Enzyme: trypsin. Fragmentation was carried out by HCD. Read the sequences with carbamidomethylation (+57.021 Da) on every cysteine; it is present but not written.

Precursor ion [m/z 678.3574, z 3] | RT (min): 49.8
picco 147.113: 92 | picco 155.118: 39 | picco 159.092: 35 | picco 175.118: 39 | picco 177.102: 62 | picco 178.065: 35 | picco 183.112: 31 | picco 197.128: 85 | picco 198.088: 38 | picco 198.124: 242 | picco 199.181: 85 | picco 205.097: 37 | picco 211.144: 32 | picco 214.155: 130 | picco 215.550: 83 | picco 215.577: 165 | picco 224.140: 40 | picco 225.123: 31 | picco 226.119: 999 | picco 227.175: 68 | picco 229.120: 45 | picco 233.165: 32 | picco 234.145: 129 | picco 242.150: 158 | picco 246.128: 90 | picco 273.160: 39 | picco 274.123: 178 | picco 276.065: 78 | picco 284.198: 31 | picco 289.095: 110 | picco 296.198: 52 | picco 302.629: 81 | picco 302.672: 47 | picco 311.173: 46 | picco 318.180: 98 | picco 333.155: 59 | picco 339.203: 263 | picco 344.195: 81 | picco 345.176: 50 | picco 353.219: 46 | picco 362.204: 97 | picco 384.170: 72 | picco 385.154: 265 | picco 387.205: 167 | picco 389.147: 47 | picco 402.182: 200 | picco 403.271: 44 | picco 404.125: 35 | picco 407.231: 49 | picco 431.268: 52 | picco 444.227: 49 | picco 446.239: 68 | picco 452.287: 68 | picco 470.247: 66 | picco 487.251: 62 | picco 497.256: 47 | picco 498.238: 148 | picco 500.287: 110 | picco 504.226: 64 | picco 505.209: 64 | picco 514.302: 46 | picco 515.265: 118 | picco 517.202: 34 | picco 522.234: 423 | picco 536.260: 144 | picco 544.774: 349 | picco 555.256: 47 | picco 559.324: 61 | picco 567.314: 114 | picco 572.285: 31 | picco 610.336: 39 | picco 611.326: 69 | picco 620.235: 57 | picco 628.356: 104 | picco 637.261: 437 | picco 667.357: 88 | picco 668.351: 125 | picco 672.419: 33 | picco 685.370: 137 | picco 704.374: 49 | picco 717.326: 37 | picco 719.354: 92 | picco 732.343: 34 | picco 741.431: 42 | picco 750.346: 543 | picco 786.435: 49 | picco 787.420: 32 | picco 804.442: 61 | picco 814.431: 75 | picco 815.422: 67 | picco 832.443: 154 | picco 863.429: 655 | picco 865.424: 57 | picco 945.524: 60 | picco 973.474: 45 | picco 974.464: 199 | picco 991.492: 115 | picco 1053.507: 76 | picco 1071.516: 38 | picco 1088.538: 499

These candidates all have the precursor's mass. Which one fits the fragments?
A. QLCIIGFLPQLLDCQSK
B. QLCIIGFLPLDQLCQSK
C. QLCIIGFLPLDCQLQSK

A - QLCIIGFLPQLLDCQSK.

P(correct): 99%
Peaks accounted for: [(226.119, "int. PQ"), (863.429, "y7"), (750.346, "y6"), (1088.538, "y9"), (637.261, "y5"), (522.234, "y4"), (544.774, "y9++"), (385.154, "b3-NH3"), (339.203, "int. LPQ"), (198.124, "int. PQ-CO"), (402.182, "b3"), (974.464, "y8-NH3"), (274.123, "int. LC"), (387.205, "int. LCI"), (242.150, "b2"), (832.443, "b7"), (498.238, "b4-NH3"), (536.260, "y9-NH3++"), (685.370, "b6"), (214.155, "a2"), (234.145, "y2"), (515.265, "b4"), (991.492, "y8"), (567.314, "int. PQLLD"), (289.095, "int. CQ"), (500.287, "int. LCII"), (318.180, "int. IGF"), (362.204, "y3"), (147.113, "y1"), (246.128, "int. LC-CO"), (667.357, "b6-H2O"), (199.181, "int. II-CO"), (344.195, "y3-H2O"), (276.065, "int. DC"), (814.431, "b7-H2O"), (384.170, "b3-H2O"), (611.326, "b5-NH3"), (227.175, "int. II"), (452.287, "int. LPQL"), (505.209, "y4-NH3"), (504.226, "y4-H2O"), (177.102, "int. GF-CO"), (804.442, "a7"), (945.524, "b8"), (620.235, "y5-NH3"), (431.268, "int. IIGF"), (345.176, "y3-NH3"), (444.227, "int. CIIG"), (389.147, "int. LDC"), (497.256, "b4-H2O"), (229.120, "int. LD"), (973.474, "y8-H2O"), (224.140, "b2-H2O"), (610.336, "b5-H2O"), (1071.516, "y9-NH3"), (205.097, "int. GF"), (404.125, "int. DCQ"), (211.144, "int. LP"), (225.123, "b2-NH3"), (284.198, "int. IIG")]